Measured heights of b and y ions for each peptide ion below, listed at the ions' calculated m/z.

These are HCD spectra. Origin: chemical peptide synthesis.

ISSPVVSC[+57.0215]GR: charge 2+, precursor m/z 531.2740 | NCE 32
175.119 4 y1
201.123 15 b2
232.140 2 y2
288.155 1 b3
289.639 1 y5++
339.174 2 y6++
385.208 1 b4
387.700 96 y7++
392.171 7 y3
431.216 29 y8++
479.203 60 y4
484.277 1 b5
578.271 100 y5
583.345 1 b6
677.340 36 y6
774.393 78 y7
861.425 42 y8
948.457 39 y9

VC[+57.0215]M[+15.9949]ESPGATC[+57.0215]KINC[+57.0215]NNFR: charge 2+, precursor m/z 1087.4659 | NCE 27
175.119 14 y1
407.142 13 b3
550.273 13 y4
623.216 21 b5
710.304 16 y5
776.361 76 y13++
819.877 50 y14++
824.347 57 y6
848.328 12 b8
884.399 16 y15++
937.431 19 y7
957.916 37 y16++
1037.932 39 y17++
1065.526 15 y8
1225.557 13 y9
1326.604 24 y10
1350.585 24 b12
1454.663 13 y12
1551.715 100 y13
1638.748 26 y14

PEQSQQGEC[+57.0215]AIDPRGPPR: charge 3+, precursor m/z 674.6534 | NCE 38
175.119 5 y1
227.103 14 b2
272.172 1 y2
340.204 100 y6++
355.161 6 b3
369.224 4 y3
426.246 12 y4
442.193 1 b4
569.793 1 y10++
662.825 4 y12++
679.400 31 y6
834.400 2 y15++

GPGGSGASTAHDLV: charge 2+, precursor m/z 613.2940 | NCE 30
118.086 6 y1
155.081 37 b2
212.103 37 b3
269.124 27 b4
356.156 20 b5
413.178 4 b6
440.699 11 b11++
483.256 32 y4
498.212 100 b12++
554.293 11 y5
554.755 35 b13++
584.783 38 y13++
655.341 8 y6
742.373 18 y7
813.410 8 y8
870.432 36 y9
880.391 9 b11
957.464 33 y10
995.418 9 b12
1014.485 16 y11
1071.506 52 y12

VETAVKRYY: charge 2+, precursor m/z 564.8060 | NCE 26
182.081 4 y1
229.118 37 b2
330.166 10 b3
345.145 4 y2
364.708 2 y5++
392.737 3 b7++
400.227 7 y6++
401.203 10 b4
450.751 100 y7++
474.269 10 b8++
500.271 4 b5
501.246 10 y3
515.272 39 y8++
629.341 27 y4
728.409 22 y5
784.468 4 b7
799.446 23 y6
900.494 54 y7
1029.536 7 y8

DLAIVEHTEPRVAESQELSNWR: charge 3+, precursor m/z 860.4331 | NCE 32
175.119 6 y1
229.118 52 b2
300.155 92 b3
413.239 23 b4
512.308 5 b5
562.273 4 y4
675.357 7 y5
778.409 10 b7
786.400 76 y13++
804.400 5 y6
850.921 12 y14++
879.457 3 b8
901.445 41 y15++
969.974 66 y16++
1008.500 7 b9
1019.490 7 y8
1034.496 76 y17++
1084.030 100 y18++
1140.572 28 y19++
1176.091 29 y20++
1219.570 3 y10
1318.639 3 y11

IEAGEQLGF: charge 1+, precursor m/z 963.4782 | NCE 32
166.086 28 y1
223.108 57 y2
243.134 98 b2
314.171 35 b3
371.193 65 b4
500.235 46 b5
628.294 100 b6
741.378 23 b7

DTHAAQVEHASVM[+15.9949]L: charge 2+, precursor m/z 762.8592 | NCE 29
217.082 1 b2
279.137 6 y2
354.141 6 b3
362.175 100 b7++
378.206 1 y3
425.178 6 b4
465.238 1 y4
495.225 2 b9++
496.215 3 b5
530.744 2 b10++
536.275 1 y5
574.260 5 b11++
623.794 2 b12++
624.274 3 b6
654.822 2 y12++
673.334 2 y6
697.312 6 b13++
705.346 2 y13++
723.342 2 b7
802.376 1 y7
852.385 2 b8
901.445 1 y8
989.444 1 b9
1029.503 1 y9
1060.481 1 b10
1100.541 2 y10
1147.513 1 b11
1171.578 2 y11
1246.581 1 b12

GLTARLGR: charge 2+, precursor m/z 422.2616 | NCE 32
171.113 73 b2
175.119 48 y1
232.140 17 y2
251.166 3 y4++
272.160 29 b3
286.685 11 y5++
306.695 5 b6++
337.209 22 y6++
345.224 34 y3
393.751 6 y7++
499.299 85 b5
572.363 5 y5
612.383 100 b6
669.404 19 b7
673.410 8 y6

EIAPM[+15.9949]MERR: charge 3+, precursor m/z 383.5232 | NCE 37
166.114 24 y2++
175.119 100 y1
230.635 3 y3++
243.134 5 b2
296.155 26 y4++
331.220 29 y2
369.673 13 y5++
418.199 28 y6++
453.718 10 y7++
460.263 6 y3
591.303 15 y4
738.339 2 y5

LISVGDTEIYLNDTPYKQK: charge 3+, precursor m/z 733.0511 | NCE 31
147.113 15 y1
227.175 99 b2
275.171 18 y2
314.207 30 b3
332.195 3 y5++
403.266 15 y3
413.276 2 b4
497.254 4 y8++
553.796 3 y9++
635.327 8 y10++
663.382 53 y5
691.869 9 y11++
756.391 4 y12++
764.430 33 y6
806.914 18 y13++
815.415 3 b8
864.428 10 y14++
879.457 16 y7
892.939 53 y15++
942.473 16 y16++
985.989 100 y17++
993.500 40 y8
1042.531 6 y18++
1106.584 35 y9
1269.647 55 y10
1382.731 17 y11
1511.774 5 y12
1612.822 4 y13
1784.870 3 y15

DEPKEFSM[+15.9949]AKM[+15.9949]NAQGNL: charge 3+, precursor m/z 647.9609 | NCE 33
132.102 37 y1
245.077 100 b2
246.145 21 y2
300.137 5 b5++
303.166 8 y3
342.130 3 b3
431.225 4 y4
470.225 2 b4
502.262 12 y5
590.271 6 b10++
598.774 14 y11++
599.267 25 b5
616.305 3 y6
663.789 3 b11++
720.810 25 b12++
746.336 12 b6
756.329 16 b13++
820.358 3 b14++
833.368 6 b7
848.869 5 b15++
849.403 5 y15++
891.435 2 y8
905.890 5 b16++
980.403 3 b8
1179.535 2 b10

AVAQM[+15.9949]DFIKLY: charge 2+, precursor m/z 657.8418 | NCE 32
171.113 86 b2
182.081 100 y1
242.150 14 b3
295.165 47 y2
423.260 83 y3
536.344 14 y4
683.413 15 y5
779.339 18 b7
892.423 16 b8
945.475 31 y7
1144.571 30 y9

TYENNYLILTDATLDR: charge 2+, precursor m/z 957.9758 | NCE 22
175.119 5 y1
265.118 10 b2
290.146 7 y2
394.161 7 b3
403.230 6 y3
504.278 8 y4
508.204 4 b4
575.315 8 y5
622.247 8 b5
690.342 20 y6
761.399 1 y13++
785.310 17 b6
791.389 49 y7
825.920 12 y14++
898.394 13 b7
904.473 100 y8
907.452 3 y15++
1011.478 19 b8
1017.557 65 y9
1124.562 10 b9
1130.642 61 y10
1225.610 4 b10
1293.705 20 y11
1340.637 2 b11
1407.748 10 y12
1411.674 3 b12
1512.722 1 b13
1521.791 13 y13
1625.806 1 b14
1650.833 9 y14